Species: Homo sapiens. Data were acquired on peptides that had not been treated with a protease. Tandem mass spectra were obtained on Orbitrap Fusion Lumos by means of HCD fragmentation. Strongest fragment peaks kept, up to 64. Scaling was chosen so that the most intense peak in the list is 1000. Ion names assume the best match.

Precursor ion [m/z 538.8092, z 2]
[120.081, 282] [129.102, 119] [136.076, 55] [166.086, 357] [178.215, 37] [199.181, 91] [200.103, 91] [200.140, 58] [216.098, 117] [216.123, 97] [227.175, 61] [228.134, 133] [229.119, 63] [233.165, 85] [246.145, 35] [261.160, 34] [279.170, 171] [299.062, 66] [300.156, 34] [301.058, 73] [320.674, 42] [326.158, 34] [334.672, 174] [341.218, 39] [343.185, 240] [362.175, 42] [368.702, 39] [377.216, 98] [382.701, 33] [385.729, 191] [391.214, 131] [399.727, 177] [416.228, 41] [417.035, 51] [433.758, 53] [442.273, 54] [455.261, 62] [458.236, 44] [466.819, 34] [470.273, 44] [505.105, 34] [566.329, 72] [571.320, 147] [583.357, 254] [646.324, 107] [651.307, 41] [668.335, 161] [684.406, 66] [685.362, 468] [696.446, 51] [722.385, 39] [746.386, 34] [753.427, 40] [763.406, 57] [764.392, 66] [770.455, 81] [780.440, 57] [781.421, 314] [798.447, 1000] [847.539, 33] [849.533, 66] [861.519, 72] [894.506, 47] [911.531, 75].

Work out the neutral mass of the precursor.
From (m/z − 1.00728) × 2 we get 1075.604 Da.

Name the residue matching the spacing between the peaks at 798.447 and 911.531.
Here the gap is 113.084, a match for leucine or isoleucine (L/I) with its residue mass of 113.084.

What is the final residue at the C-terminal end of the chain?
The residue is phenylalanine (F).

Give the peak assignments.
166.086 (y1 +F); 279.170 (y2 +I); 861.519 (y7); 216.098 (b2 +SQ); 458.236 (b4 +KN); 571.320 (b5 +I); 685.362 (b6 +N); 343.185 (b6^2); 798.447 (b7 +L); 399.727 (b7^2); 911.531 (b8 +I); 261.160 (y2-H2O); 668.335 (b6-NH3); 334.672 (b6-NH3^2); 780.440 (b7-H2O); 781.421 (b7-NH3); 391.214 (b7-NH3^2); 894.506 (b8-NH3); 770.455 (a7); 199.181 (internal LI-CO); 200.140 (internal NI-CO); 227.175 (internal LI); 228.134 (internal NI); 341.218 (internal INL); 455.261 (internal NINL); 470.273 (internal KNIN); 120.081 (imm(F))

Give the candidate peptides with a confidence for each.
SQKNINLIF - 98%